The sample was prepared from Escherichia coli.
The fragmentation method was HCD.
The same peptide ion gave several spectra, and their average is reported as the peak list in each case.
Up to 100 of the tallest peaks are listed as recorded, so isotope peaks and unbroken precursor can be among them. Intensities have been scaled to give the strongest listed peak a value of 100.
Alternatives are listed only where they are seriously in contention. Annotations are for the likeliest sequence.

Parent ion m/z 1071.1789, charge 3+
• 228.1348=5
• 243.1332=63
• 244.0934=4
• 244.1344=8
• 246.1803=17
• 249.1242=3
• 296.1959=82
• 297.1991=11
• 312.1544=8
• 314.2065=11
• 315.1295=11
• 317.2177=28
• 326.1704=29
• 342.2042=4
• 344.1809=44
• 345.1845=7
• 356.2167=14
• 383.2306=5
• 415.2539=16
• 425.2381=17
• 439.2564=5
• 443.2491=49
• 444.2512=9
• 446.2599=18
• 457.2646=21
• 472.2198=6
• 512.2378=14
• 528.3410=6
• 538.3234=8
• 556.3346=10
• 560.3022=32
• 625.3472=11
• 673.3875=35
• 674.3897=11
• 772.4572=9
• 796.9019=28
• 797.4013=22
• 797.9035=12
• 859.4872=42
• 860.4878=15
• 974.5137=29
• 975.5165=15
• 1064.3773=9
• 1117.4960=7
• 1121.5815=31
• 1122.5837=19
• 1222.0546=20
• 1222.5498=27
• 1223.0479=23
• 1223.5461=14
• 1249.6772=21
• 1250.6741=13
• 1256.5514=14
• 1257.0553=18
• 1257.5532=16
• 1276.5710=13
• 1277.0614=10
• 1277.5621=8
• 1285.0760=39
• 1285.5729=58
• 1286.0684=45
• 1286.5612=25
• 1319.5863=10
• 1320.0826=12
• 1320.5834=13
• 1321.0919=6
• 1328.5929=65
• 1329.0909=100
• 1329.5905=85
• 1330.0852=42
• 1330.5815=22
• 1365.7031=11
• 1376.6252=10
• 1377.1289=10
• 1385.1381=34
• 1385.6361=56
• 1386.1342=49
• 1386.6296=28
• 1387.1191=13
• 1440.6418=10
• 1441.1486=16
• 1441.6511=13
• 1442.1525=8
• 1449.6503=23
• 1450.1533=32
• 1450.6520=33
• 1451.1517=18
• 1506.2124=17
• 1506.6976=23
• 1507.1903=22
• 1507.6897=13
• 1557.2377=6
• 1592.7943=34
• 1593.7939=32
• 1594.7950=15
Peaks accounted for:
246.18  y2
317.22  y3
446.26  y4
560.30  y5
673.39  y6
772.46  y7
1385.14  y24²⁺
243.13  b2
356.22  b3
443.25  b4
1376.63  y24-NH3²⁺
425.24  b4-H2O
415.25  a4
315.13  internal-NEA
326.17  internal-PID
244.13  b2 M+1
444.25  b4 M+1
674.39  y6 M+1
1377.13  y24-NH3²⁺ M+1
1385.64  y24²⁺ M+1
1386.13  y24²⁺ M+2
1386.63  y24²⁺ M+3
Matches:
1. LELSGC[+57.0215]PIDANGFC[+57.0215]PM[+15.9949]DKFDRVLNEAVK | 90%
Mods: carbamidomethylation on C6, carbamidomethylation on C14 and oxidation on M16
Chemical formula: C138H219N37O45S3
Intensity explained: 26%
Bonds covered: 9 of 27